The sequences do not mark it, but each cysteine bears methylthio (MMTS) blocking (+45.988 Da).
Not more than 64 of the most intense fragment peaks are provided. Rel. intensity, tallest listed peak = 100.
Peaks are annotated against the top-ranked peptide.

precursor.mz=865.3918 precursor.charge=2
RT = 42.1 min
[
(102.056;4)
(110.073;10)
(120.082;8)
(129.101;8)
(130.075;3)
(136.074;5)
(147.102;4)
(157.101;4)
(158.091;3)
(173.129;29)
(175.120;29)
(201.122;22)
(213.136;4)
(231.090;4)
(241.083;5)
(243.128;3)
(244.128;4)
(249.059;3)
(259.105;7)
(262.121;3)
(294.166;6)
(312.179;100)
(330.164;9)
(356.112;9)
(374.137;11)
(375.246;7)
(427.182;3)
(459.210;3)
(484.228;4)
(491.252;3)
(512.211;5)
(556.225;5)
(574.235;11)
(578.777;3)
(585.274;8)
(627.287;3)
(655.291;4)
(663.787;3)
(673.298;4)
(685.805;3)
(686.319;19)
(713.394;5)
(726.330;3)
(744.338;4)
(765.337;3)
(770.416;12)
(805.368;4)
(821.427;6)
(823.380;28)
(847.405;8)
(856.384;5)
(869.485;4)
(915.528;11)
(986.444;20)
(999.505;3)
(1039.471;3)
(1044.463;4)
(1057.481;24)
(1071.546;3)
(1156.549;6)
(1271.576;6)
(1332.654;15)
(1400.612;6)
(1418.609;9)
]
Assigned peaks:
312.179 y2
175.120 y1
173.129 a2
823.380 y7
1057.481 y9
201.122 b2
986.444 y8
686.319 y6
574.235 b5
110.073 H immonium
1418.609 b13
330.164 b3
585.274 y5
1271.576 y11
294.166 y2-H2O
1156.549 y10
1400.612 y12
856.384 p-H2O++
556.225 b5-H2O
136.074 Y immonium
805.368 y7-H2O
744.338 b7
655.291 b6-H2O
484.228 y4
673.298 b6
1044.463 b9
102.056 E immonium
765.337 y13++
459.210 b4
578.777 y10++
1039.471 y9-H2O
726.330 b7-H2O
627.287 y11-H2O++
158.091 y1-NH3
Matches:
* SLEEDVAYHTTGDHR | 99%
PTMs: none
Molecular formula: C72H108N22O28
Monoisotopic mass: 1728.7703 Da
Bonds covered: 12 of 14
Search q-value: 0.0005
Order taken from the database: S1-L2, G12-D13

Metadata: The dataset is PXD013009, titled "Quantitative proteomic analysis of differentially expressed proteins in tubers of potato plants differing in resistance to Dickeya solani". Sample from Solanum tuberosum. Lyophilized tuber tissue solubilized in ammonium bicarbonate/SDS, acetone precipitated, Lys-C and trypsin digested; nanoACQUITY BEH C18 nano-LC (5-35% acetonitrile, 180 min) coupled to Q Exactive, data-dependent MS/MS. The sample: material: tuber tissue. Cleaved with trypsin. Mass spectrometer: Q Exactive.